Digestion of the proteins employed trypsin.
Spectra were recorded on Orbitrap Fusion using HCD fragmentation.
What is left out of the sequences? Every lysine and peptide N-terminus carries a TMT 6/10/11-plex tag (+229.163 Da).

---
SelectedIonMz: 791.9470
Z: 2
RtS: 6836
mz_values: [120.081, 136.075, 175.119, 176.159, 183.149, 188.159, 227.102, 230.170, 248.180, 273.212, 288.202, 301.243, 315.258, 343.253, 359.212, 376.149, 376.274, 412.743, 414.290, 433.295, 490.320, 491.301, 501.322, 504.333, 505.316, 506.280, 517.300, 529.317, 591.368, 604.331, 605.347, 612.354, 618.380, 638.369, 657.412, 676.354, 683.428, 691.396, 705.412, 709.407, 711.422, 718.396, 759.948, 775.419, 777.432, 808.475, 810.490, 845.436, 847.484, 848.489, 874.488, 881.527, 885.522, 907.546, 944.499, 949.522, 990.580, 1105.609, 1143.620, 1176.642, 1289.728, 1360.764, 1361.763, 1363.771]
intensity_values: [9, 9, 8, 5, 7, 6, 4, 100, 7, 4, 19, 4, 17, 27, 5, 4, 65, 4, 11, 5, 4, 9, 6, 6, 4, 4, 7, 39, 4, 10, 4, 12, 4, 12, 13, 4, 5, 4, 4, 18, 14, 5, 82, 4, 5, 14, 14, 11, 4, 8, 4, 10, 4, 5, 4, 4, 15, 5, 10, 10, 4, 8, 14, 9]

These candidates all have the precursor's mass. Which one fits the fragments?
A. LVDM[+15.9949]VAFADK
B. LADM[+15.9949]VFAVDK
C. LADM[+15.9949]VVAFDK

Which one? C, LADM[+15.9949]VVAFDK.

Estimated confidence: very high
Assignments:
ion	m/z
y1 +K	376.274
y2 +D	491.301
y3 +F	638.369
y4 +A	709.407
y5 +V	808.475
y6 +V	907.546
b1 +L	343.253
b2 +A	414.290
b3 +D	529.317
b4 +M[+15.9949]	676.354
b5 +V	775.419
b6 +V	874.488
y4-H2O	691.396
y7-CH4SO	990.580
y8-CH4SO	1105.609
y9-CH4SO	1176.642
b4-CH4SO	612.354
b5-CH4SO	711.422
b6-CH4SO	810.490
b7-CH4SO	881.527
b9-CH4SO	1143.620
a1	315.258
a3	501.322
precursor-CH4SO^2	759.948
F immonium	120.081
cleaved tag	230.170